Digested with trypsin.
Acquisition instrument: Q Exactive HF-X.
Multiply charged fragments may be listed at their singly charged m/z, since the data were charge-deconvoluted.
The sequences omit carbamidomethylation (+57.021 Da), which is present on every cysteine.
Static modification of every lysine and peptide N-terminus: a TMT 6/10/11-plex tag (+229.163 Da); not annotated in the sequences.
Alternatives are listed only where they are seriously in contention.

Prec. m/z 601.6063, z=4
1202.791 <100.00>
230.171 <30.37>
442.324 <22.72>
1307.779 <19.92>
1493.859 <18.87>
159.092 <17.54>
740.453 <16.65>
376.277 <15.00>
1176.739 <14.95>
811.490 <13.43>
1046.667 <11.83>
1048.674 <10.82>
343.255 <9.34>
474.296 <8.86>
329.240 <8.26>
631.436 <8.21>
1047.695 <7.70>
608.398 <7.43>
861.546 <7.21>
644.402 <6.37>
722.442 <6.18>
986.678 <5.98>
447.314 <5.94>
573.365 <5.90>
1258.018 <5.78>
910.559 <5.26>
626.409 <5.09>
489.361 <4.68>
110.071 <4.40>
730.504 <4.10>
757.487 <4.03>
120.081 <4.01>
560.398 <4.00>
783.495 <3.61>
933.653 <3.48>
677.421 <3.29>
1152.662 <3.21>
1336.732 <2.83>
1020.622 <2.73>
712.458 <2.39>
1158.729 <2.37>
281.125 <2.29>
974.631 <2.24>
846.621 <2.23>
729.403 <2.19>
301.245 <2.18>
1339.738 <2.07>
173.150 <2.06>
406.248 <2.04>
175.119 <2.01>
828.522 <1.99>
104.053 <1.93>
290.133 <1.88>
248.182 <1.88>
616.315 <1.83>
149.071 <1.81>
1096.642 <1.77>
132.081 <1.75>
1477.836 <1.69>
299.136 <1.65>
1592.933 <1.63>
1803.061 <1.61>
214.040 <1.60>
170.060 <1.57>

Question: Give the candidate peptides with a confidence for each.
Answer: VLPSNAVWMENSKLK
Match confidence: confident

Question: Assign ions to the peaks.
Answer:
imm(M): 104.053
imm(W): 159.092
intact tag: 230.171
int PSN-H2O: 281.125
int PSN: 299.136
a1: 301.245
b1: 329.240
y1: 376.277
b2: 442.324
y2: 489.361
b4-H2O: 608.398
b4: 626.409
a5: 712.458
b5-H2O: 722.442
b5: 740.453
a6: 783.495
b6: 811.490
y3: 846.621
b7: 910.559
y4: 933.653
y5: 1047.695
b8: 1096.642
y6-H2O: 1158.729
y6: 1176.739
y7: 1307.779
y8: 1493.859
y9: 1592.933